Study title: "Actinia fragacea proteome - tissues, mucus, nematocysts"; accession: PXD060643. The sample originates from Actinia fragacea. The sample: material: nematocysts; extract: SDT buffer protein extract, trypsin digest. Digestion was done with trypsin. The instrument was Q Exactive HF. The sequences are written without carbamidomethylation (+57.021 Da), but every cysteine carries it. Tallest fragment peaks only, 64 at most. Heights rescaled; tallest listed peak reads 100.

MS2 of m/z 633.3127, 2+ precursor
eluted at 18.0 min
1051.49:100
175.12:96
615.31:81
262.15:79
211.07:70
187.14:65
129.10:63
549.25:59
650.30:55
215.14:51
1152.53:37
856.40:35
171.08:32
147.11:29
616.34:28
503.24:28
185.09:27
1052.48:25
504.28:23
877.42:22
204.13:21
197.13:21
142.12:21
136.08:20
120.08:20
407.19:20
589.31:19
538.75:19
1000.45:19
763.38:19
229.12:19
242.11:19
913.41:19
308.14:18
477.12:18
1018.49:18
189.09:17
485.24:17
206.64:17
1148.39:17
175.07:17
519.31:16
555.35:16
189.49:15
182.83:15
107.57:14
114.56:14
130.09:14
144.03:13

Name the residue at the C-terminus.
Lysine (K).

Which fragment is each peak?
147.11 y_1; 204.13 y_2; 549.25 y_5; 650.30 y_6; 763.38 y_7; 877.42 y_8; 1051.49 y_10; 1152.53 y_11; 215.14 b_2; 503.24 b_5; 129.10 y_1-18; 130.09 y_1-17; 197.13 b_2-18; 485.24 b_5-18; 187.14 a_2

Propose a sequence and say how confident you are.
1) ITSSNITTEDGK (prob. 99%)

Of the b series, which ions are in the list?
b2 and b5.

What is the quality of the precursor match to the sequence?
With a calculated m/z of 633.3146, the error comes to -3.0 ppm.